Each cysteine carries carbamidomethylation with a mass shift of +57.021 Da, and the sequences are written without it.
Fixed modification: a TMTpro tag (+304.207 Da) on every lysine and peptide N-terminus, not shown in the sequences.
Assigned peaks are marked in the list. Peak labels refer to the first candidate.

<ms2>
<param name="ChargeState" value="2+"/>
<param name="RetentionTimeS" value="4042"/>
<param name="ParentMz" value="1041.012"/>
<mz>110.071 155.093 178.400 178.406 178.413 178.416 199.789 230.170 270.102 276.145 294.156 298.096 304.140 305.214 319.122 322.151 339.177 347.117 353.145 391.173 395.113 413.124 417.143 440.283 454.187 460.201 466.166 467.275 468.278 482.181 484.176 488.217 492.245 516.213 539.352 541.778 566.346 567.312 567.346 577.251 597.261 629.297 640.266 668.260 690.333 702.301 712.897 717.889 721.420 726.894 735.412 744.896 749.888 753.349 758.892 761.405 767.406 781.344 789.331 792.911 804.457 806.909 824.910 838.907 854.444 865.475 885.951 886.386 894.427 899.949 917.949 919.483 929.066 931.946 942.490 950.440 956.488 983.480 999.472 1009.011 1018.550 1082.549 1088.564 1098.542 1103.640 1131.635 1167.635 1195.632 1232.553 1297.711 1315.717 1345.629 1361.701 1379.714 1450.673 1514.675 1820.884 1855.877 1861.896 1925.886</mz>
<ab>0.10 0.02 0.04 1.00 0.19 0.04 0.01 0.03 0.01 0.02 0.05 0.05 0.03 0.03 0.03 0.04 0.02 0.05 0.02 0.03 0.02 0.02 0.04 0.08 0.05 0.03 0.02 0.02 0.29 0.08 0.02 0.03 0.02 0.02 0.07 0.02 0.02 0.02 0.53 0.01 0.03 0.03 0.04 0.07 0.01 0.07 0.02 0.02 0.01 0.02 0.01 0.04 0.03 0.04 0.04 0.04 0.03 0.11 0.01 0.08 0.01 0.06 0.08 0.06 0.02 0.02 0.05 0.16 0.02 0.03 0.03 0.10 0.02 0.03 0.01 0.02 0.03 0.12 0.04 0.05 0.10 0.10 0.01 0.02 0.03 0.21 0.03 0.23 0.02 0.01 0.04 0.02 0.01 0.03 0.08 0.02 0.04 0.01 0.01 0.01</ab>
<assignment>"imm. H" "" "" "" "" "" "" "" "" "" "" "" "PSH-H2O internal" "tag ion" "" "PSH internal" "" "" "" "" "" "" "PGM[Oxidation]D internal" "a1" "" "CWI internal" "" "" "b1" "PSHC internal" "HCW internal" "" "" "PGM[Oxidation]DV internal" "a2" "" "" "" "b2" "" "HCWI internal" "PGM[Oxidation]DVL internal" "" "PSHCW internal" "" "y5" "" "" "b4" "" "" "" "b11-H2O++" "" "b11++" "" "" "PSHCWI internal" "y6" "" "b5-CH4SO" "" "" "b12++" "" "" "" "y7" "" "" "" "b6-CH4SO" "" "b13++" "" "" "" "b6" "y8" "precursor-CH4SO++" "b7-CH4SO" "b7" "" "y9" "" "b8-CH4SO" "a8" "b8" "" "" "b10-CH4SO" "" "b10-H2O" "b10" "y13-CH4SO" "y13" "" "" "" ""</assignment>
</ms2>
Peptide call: YVPGM[Oxidation]DVLPSHCWIS (98%)
PTMs: oxidation on M5
Theoretical neutral mass: 2080.0083 Da
Bond coverage: 11 of 14
From protein: Kit ligand (KITLG, P21583)
Location: 57-71
Observed mass: 2080.009 Da
Specificity: one end was not made by the enzyme

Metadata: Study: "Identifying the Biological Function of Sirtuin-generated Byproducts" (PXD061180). Sample species: Homo sapiens. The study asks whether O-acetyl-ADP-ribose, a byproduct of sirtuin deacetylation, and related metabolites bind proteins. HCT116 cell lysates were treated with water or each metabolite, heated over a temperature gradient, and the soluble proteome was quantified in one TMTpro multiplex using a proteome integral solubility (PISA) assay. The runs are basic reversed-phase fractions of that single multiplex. Recorded for this sample: strain: HCT116; material: cell lysate; extract: soluble fraction after 48-58 °C heat gradient; multiplexed treatments: water control, O-acetyl-ADP-ribose, ADP-ribose, nicotinamide, NAD, AMP (1 mM each). Digestion: trypsin. Instrument and fragmentation method: Orbitrap Fusion Lumos, HCD.